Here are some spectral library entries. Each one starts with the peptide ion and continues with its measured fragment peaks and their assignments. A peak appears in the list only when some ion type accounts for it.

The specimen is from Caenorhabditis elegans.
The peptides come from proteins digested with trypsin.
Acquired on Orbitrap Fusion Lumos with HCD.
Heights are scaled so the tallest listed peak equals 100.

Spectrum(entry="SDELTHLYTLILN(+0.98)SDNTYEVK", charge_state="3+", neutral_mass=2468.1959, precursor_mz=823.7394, peak_list=[(136.076,7,"immonium Y"),(147.113,5,"y1"),(203.066,8,"b2"),(246.181,6,"y2"),(357.216,5,"y3-H2O"),(375.226,6,"y3"),(538.291,11,"y4"),(592.278,10,"y10 2+"),(639.333,8,"y5"),(683.305,15,"b6"),(753.382,14,"y6"),(768.395,7,"a7"),(796.386,35,"b7"),(868.407,12,"y7"),(955.443,21,"y8"),(959.450,24,"b8"),(1042.486,59,"b9-H2O"),(1052.466,6,"y9-H2O"),(1053.448,10,"y9-NH3"),(1060.496,34,"b9"),(1070.466,100,"y9"),(1145.586,7,"a10"),(1155.571,49,"b10-H2O"),(1165.543,9,"y10-H2O"),(1173.582,37,"b10"),(1183.549,47,"y10"),(1286.662,17,"b11"),(1296.629,5,"y11")])
Est. probability: 0.99